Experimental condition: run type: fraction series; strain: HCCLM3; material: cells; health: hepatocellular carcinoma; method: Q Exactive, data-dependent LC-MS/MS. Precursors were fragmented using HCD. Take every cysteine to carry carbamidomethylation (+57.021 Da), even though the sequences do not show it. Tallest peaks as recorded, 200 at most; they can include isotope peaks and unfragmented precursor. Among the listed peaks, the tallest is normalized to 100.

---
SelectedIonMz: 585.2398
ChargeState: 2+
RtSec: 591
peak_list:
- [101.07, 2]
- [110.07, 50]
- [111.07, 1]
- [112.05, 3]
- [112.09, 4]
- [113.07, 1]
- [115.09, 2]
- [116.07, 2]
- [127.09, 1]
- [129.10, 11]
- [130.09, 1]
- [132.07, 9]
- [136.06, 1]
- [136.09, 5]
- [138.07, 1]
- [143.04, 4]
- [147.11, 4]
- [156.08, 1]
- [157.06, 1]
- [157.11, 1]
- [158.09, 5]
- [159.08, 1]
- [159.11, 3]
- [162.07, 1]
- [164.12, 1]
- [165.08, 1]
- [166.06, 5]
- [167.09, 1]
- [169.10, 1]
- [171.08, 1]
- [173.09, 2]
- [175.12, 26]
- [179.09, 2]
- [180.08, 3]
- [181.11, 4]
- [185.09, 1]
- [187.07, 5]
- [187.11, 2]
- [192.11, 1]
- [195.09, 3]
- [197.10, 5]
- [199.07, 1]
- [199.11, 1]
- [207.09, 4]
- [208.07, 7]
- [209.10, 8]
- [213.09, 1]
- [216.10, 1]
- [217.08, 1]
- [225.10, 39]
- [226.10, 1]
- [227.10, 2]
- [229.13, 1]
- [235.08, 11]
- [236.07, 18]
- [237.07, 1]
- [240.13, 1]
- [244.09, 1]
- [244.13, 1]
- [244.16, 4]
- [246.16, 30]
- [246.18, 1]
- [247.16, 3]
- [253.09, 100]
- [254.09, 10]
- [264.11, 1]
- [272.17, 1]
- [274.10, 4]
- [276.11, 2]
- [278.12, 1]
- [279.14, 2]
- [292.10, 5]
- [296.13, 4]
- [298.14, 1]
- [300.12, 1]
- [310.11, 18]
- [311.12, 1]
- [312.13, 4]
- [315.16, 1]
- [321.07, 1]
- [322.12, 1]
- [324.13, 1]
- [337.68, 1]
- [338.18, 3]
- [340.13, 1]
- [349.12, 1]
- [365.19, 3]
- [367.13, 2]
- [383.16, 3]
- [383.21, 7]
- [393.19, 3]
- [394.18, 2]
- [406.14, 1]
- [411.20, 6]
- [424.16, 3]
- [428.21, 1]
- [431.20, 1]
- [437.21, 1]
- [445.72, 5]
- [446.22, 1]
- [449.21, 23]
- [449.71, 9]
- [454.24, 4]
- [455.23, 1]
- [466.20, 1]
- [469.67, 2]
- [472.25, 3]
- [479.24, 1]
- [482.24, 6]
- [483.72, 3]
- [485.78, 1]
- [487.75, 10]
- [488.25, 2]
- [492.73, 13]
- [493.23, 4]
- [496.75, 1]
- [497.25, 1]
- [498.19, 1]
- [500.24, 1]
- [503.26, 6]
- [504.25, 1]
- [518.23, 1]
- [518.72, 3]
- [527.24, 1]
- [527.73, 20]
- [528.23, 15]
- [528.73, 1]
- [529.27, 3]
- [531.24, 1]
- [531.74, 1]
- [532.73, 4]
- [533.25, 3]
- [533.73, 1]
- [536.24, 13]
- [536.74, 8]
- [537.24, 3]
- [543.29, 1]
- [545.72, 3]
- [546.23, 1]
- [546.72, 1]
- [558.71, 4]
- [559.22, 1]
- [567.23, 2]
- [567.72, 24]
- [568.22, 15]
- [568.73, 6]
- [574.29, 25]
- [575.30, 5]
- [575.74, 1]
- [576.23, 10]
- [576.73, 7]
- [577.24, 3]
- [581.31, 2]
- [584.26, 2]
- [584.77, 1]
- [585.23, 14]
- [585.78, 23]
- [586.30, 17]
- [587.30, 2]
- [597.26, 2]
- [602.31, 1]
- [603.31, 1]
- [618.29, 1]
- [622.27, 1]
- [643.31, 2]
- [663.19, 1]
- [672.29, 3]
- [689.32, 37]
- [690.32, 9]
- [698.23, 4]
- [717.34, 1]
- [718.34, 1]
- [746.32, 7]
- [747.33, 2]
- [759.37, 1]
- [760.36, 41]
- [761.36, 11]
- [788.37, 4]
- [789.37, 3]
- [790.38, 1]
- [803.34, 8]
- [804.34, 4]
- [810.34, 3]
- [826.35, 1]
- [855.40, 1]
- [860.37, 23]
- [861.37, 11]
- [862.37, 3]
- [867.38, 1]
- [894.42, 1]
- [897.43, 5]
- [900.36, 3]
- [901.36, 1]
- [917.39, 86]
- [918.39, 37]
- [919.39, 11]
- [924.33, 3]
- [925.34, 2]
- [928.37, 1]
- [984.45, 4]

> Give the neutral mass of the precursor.
The expression (m/z − 1.00728) × 2 evaluates to 1168.465 Da.

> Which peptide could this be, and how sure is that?
DHGGGCGGPEAR
Chance of being right: 0.99

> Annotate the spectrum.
{"110.07": "Imm-H", "111.07": "Imm-H iso1", "112.09": "Imm-R-NH3", "157.11": "y1-H2O", "158.09": "y1-NH3", "167.09": "HG-CO internal", "175.12": "y1", "195.09": "HG internal", "199.11": "PE-CO internal", "225.10": "a2", "226.10": "a2 iso1", "227.10": "PE internal", "229.13": "y2-NH3", "235.08": "b2-H2O", "246.16": "y2", "247.16": "y2 iso1", "253.09": "b2", "254.09": "b2 iso1", "292.10": "b3-H2O", "298.14": "PEA internal", "310.11": "b3", "311.12": "b3 iso1", "367.13": "b4", "406.14": "b5-H2O", "424.16": "b5", "454.24": "y4-H2O", "455.23": "y4-NH3", "472.25": "y4", "498.19": "b11 2+", "518.72": "y11-H2O 2+", "527.73": "y11 2+", "528.23": "y11 2+ iso1", "528.73": "y11 2+ iso2", "529.27": "y5", "576.23": "precursor-H2O 2+", "576.73": "precursor-H2O 2+ iso1", "698.23": "b8", "746.32": "y7", "747.33": "y7 iso1", "803.34": "y8", "804.34": "y8 iso1", "860.37": "y9", "861.37": "y9 iso1", "862.37": "y9 iso2", "900.36": "y10-NH3", "901.36": "y10-NH3 iso1", "917.39": "y10", "918.39": "y10 iso1", "919.39": "y10 iso2", "924.33": "b10", "925.34": "b10 iso1"}